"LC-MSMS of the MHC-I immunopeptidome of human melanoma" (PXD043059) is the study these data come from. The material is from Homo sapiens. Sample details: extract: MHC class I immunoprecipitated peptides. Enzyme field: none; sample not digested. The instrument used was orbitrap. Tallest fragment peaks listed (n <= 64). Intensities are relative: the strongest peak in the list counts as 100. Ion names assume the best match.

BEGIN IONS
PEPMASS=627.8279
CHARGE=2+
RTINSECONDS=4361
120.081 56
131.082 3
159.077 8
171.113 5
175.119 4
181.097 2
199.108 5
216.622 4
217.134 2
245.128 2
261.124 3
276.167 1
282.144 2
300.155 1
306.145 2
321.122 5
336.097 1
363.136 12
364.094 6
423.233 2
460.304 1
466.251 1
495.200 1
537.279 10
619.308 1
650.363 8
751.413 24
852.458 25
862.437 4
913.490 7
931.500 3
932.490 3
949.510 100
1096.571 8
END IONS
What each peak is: 120.081 (immonium F), 131.082 (a2), 159.077 (b2), 171.113 (internal-PT-CO), 175.119 (y1), 181.097 (internal-PT-H2O), 199.108 (internal-PT), 217.134 (internal-FP-CO), 245.128 (internal-FP), 276.167 (y2), 282.144 (internal-PTT-H2O), 300.155 (internal-PTT), 306.145 (b3), 423.233 (y3), 466.251 (y8-H2O^2+), 537.279 (y4), 650.363 (y5), 751.413 (y6), 852.458 (y7), 931.500 (y8-H2O), 932.490 (y8-NH3), 949.510 (y8), 1096.571 (y9)
Hits:
- SAFPTTINFTR (almost certain, 99%)
Mods: none; Chemical formula: C57H87N15O17; Matched intensity: 86%; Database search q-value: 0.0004; Protein: Melanoma-associated antigen 1 (MAGEA1, P43355); Protein positions: 62-72; Organism: Homo sapiens; Neutral mass: 1253.641 Da